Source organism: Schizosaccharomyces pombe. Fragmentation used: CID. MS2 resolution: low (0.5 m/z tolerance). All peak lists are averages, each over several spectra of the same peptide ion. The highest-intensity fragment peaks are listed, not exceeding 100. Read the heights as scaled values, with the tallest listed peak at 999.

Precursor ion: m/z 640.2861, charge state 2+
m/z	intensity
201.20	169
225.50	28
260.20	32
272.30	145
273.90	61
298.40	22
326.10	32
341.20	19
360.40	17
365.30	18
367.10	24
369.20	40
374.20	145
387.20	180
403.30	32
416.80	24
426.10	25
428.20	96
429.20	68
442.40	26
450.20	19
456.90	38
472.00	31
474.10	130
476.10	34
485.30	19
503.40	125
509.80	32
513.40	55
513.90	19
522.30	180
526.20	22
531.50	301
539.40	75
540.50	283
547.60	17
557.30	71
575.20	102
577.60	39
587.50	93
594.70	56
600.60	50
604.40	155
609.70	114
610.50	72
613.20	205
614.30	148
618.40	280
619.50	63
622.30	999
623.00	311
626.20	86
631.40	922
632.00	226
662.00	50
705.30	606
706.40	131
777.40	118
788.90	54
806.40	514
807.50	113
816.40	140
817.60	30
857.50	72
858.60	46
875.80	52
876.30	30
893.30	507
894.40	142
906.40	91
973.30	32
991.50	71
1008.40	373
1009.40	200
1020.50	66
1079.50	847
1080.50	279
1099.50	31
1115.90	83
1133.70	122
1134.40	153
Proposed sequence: AEADSTSDENLK
Chance of being right: 0.99
Mods: none
Molecular formula: C50H82N14O25
Theoretical neutral mass: 1278.5576 Da
Explained intensity: 62%
Cleavages seen: 10 of 11
Organism: Schizosaccharomyces pombe
Fragment matches: b2 (201.20), y2 (260.20), b3 (272.30), b4-H2O (369.20), y3 (374.20), b4 (387.20), b5 (474.10), y4-H2O (485.30), y4 (503.40), y10-H2O^2 (531.50), y10^2 (540.50), b6-H2O (557.30), b6 (575.20), y5 (618.40), y5 13C (619.50), parent-H2O^2 (631.40), y6 (705.30), y6 13C (706.40), b8 (777.40), y7 (806.40), y7 13C (807.50), y8 (893.30), y8 13C (894.40), b9 (906.40), y9-NH3 (991.50), y9 (1008.40), y9 13C (1009.40), b10 (1020.50), y10 (1079.50), y10 13C (1080.50), b11 (1133.70)